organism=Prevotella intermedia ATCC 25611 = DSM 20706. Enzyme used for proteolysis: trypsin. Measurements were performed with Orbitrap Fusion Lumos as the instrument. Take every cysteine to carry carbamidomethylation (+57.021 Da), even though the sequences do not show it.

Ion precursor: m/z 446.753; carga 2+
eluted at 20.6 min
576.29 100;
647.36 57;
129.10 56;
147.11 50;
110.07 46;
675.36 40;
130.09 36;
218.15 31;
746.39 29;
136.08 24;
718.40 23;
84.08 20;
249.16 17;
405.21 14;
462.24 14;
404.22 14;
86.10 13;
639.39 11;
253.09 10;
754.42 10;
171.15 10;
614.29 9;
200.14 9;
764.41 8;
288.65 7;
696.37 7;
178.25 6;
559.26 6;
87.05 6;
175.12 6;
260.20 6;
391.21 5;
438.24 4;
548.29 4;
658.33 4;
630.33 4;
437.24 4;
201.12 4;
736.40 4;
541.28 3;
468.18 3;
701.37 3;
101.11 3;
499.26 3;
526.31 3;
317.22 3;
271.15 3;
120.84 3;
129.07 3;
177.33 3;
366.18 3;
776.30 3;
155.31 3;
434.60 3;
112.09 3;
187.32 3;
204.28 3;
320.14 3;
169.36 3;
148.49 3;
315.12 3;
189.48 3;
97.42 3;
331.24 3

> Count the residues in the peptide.
The peptide is 8 residues long.

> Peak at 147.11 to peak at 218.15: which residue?
The match is alanine (A): gap 71.04, residue mass 71.04.

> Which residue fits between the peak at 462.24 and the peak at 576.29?
The interval measures 114.05 and matches asparagine (N), residue mass 114.04.

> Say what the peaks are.
147.11 (y1 +K), 218.15 (y2 +A), 317.22 (y3 +V), 736.40 (y7), 391.21 (b3 +RFS), 462.24 (b4 +A), 576.29 (b5 +N), 288.65 (b5++), 675.36 (b6 +V), 746.39 (b7 +A), 129.10 (y1-H2O), 130.09 (y1-NH3), 200.14 (y2-H2O), 201.12 (y2-NH3), 559.26 (b5-NH3), 658.33 (b6-NH3), 548.29 (a5), 647.36 (a6), 718.40 (a7), 438.24 (precursor-NH3++), 84.08 (immonium K-NH3), 87.05 (immonium N), 101.11 (immonium K), 112.09 (immonium R-NH3)

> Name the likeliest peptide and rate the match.
RFSANVAK
Assignment confidence: 99%
Not ruled out: nothing close

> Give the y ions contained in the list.
y1, y2, y3 and y7.

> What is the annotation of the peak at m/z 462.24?
The m/z 462.24 peak is b4, meaning the first 4 residues (RFSA), charge 1+.

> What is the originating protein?
Probable ATP-binding protein YbiT (CTM46_06335, A0A2D3LKL1), residues 273 to 280 (other genes whose proteins hold it: 12).